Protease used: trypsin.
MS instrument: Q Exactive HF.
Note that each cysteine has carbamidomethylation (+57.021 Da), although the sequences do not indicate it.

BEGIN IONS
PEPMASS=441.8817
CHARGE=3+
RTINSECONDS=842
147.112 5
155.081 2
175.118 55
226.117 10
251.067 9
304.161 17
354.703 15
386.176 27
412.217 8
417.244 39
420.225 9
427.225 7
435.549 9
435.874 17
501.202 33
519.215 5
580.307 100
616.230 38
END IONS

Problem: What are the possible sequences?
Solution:
#1 GRGN(+0.98)DDKYIER (0.95)

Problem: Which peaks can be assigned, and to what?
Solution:
175.118	y1
304.161	y2
354.703	y5^2
386.176	b4
412.217	y6^2
417.244	y3
435.874	precursor-18^3
501.202	b5
580.307	y4
616.230	b6

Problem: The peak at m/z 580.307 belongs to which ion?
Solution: That's y4 at m/z 580.307, in other words the last 4 residues (YIER), charge 1+.